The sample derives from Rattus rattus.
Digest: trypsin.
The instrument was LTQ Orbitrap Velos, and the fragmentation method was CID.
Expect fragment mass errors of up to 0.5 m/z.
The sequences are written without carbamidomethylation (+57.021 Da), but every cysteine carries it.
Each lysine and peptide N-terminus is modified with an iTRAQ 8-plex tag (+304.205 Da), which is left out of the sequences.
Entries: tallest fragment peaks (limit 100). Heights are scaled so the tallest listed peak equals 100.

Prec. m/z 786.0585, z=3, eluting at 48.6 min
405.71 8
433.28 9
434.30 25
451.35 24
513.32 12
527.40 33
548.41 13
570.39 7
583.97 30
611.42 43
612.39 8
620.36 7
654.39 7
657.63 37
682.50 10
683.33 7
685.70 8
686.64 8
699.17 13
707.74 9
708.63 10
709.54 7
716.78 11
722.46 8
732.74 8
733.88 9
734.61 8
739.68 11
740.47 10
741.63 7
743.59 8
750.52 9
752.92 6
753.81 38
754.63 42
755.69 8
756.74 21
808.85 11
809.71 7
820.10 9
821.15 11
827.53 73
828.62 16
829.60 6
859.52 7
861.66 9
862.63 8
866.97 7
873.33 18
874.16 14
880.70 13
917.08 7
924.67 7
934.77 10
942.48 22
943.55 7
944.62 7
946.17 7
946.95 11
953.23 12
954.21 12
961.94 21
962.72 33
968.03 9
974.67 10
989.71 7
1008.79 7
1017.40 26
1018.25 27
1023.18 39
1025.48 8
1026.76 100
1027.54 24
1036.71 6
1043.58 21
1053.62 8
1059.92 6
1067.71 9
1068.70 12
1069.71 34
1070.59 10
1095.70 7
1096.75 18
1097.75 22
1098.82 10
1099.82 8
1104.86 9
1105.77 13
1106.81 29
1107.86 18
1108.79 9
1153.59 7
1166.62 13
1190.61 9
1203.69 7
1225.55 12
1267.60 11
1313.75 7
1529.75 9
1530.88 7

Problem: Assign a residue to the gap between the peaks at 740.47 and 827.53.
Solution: Spacing 87.06 -> serine (S), residue mass 87.03.

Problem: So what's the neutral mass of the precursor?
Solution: By the relation M = (m/z − 1.00728) × 3, M is 2355.154 Da.

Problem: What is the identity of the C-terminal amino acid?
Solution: Lysine, i.e. K.

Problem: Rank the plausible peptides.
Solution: EYGRNELFTDSECK
Probability correct: 0.99

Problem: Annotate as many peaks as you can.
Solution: y4 (827.53), y2 (611.42), b8^2 (657.63), b6^2 (527.40), b7^2 (583.97), b1 (434.30), y1 (451.35), y5 (942.48), y13^2 (961.94), y6 (1043.58), b12^2 (873.33), y4 iso1 (828.62), b7 (1166.62), y12^2 (880.70), y9^2 (716.78), b11^2 (808.85), y3 (740.47), b10 or y10-17 (1529.75), y7 (1190.61), y3-18 (722.46), y2 iso1 (612.39), b6 (1053.62), b13-18^2 (944.62), b8 (1313.75), b5 (924.67), y5 iso1 (943.55), b3 (654.39)

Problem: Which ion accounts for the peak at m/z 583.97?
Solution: The peak at m/z 583.97 is the ion b7^2, which here means the first 7 residues (EYGRNEL), charge 2+.

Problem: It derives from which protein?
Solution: Malonyl-CoA decarboxylase, mitochondrial (Mlycd, Q920F5, Rattus norvegicus), residues 347 to 360.